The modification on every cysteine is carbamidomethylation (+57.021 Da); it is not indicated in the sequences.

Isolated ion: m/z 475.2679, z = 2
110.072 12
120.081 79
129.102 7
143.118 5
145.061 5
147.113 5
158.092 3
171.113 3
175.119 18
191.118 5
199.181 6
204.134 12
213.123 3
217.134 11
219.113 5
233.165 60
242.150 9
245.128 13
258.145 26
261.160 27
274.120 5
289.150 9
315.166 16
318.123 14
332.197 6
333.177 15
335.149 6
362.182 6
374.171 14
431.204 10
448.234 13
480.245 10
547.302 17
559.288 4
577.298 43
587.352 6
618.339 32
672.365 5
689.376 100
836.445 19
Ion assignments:
| m/z | ion |
|---|---|
| 120.081 | F immonium |
| 143.118 | int. AV-CO |
| 158.092 | y(1)-NH3 |
| 171.113 | int. AV |
| 175.119 | y(1) |
| 191.118 | int. FA-CO |
| 219.113 | int. FA |
| 233.165 | a(2) |
| 242.150 | int. AAV |
| 261.160 | b(2) |
| 274.120 | int. LC |
| 318.123 | y(2)-NH3 |
| 332.197 | b(3) |
| 335.149 | y(2) |
| 431.204 | y(3)-NH3 |
| 448.234 | y(3) |
| 547.302 | y(4) |
| 618.339 | y(5) |
| 689.376 | y(6) |
| 836.445 | y(7) |
First choice: LFAAVLCR
Confidence: 99%
Monoisotopic mass: 948.5215 Da
Share of listed intensity explained: 66%
Bonds covered: 7 of 7

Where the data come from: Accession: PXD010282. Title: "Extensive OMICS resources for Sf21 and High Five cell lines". Organisms in this study: Spodoptera frugiperda and Trichoplusia ni. Experimental condition: strain: Sf21; material: cells; extract: tryptic peptides, high pH reversed-phase prefractionated; method: MaxQuant Andromeda peak list, HCD FTMS. The peptides come from proteins digested with trypsin. The software merged each recognised isotope cluster into one peak at charge 1.